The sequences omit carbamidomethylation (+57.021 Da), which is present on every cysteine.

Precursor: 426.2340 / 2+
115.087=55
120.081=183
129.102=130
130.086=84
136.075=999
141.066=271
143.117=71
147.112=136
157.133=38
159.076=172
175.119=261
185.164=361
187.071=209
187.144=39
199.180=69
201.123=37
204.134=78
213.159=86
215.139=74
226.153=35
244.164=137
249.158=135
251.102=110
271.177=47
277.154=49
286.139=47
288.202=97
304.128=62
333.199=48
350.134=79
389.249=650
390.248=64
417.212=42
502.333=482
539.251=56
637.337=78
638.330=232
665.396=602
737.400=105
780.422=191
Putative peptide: ADYLTLR
P(correct): 0.99
Other contenders: none close
PTMs: none
Chemical formula: C38H62N10O12
Bond coverage: 6 of 6
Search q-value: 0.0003
Measured neutral mass: 850.453 Da
Residues whose order the peaks leave open: none
Peak assignments:
immonium Y	136.075
a2	159.076
y1	175.119
b2	187.071
int. LT-CO	187.144
int. LT	215.139
int. YL-CO	249.158
y2-NH3	271.177
int. YL	277.154
y2	288.202
y5++	333.199
b3	350.134
y3	389.249
y4	502.333
y5	665.396
y6	780.422

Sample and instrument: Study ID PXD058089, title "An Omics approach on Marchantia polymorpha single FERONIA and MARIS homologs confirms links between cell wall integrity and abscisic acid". The biological material was derived from Marchantia polymorpha. Recorded for this sample: run type: fraction series; material: thallus with rhizoids; pooled conditions: Tak-1, Tak-2, Mpfer-1, Mpmri-1; extract: strong cation exchange fractionation; fraction: SCX fraction 6. Digestion enzyme: trypsin. Instrument: Q Exactive Plus, HCD.